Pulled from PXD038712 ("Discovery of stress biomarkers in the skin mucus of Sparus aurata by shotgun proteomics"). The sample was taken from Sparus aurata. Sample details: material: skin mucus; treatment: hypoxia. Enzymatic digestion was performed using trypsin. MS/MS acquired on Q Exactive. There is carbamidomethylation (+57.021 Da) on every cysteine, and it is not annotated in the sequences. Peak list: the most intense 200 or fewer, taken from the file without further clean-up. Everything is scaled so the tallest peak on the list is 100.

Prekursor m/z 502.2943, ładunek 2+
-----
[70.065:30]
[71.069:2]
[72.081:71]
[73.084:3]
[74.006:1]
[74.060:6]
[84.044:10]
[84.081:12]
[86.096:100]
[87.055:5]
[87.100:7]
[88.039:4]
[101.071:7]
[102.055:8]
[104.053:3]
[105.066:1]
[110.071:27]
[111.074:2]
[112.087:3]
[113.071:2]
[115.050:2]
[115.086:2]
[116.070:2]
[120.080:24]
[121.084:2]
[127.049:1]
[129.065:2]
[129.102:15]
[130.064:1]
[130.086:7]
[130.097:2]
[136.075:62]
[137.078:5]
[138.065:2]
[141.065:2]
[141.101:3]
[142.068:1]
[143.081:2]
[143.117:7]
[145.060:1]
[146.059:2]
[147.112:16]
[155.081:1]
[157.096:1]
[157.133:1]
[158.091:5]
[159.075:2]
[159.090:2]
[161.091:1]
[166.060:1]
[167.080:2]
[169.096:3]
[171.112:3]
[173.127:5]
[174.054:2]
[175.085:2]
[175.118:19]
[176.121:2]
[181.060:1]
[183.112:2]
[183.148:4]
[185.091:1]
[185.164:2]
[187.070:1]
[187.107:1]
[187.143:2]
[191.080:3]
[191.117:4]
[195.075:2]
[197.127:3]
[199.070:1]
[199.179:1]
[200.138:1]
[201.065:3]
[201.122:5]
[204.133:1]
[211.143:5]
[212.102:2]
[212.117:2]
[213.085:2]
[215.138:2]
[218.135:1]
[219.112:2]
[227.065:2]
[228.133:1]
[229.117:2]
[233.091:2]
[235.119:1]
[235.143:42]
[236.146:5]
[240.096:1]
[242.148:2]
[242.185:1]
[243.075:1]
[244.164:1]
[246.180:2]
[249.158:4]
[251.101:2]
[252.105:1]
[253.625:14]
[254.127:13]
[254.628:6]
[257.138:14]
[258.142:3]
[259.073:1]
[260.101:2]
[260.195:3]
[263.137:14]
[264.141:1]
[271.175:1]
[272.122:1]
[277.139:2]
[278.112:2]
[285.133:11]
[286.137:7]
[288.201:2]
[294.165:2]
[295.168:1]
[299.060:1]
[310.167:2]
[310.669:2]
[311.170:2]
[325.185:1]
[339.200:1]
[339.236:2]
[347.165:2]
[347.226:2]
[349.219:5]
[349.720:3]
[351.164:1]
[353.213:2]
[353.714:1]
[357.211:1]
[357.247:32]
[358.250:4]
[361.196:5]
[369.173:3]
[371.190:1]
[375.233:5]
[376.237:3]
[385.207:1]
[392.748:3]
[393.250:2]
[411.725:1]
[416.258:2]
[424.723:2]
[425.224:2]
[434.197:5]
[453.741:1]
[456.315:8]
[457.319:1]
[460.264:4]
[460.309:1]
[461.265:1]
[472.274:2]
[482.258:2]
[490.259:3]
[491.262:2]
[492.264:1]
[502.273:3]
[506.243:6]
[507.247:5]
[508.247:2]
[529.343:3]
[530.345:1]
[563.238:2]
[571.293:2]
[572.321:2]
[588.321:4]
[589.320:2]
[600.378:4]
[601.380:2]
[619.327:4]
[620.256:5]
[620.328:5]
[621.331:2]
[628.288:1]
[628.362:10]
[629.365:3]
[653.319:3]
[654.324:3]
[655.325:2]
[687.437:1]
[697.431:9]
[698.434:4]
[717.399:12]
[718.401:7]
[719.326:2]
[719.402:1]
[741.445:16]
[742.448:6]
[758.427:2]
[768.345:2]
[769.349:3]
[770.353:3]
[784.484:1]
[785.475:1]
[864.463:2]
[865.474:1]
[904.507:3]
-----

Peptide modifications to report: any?
The answer is no.

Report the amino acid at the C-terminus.
Lysine, i.e. K.

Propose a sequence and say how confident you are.
#1 VYLGDVPLK (99%)

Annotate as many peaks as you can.
70.07 [Imm-P] | 71.07 [Imm-P M+1] | 72.08 [Imm-V] | 73.08 [Imm-V M+1] | 84.08 [Imm-K-NH3] | 86.10 [Imm-L/I] | 87.10 [Imm-L/I M+1] | 88.04 [Imm-D] | 129.10 [y1-H2O] | 130.09 [y1-NH3] | 136.08 [Imm-Y] | 137.08 [Imm-Y M+1] | 143.12 [LG-CO internal] | 147.11 [y1] | 171.11 [LG internal] | 183.15 [PL-CO internal] | 197.13 [VP internal] | 211.14 [PL internal] | 235.14 [a2] | 236.15 [a2 M+1] | 242.19 [y2-H2O] | 260.20 [y2] | 263.14 [b2] | 264.14 [b2 M+1] | 272.12 [GDV internal] | 286.14 [LGD internal] | 339.24 [y3-H2O] | 357.25 [y3] | 358.25 [y3 M+1] | 369.17 [GDVP internal] | 385.21 [LGDV internal] | 456.32 [y4] | 457.32 [y4 M+1] | 628.36 [y6] | 629.37 [y6 M+1] | 741.45 [y7] | 742.45 [y7 M+1] | 904.51 [y8]

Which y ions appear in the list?
y1, y2, y3, y4, y6, y7 and y8.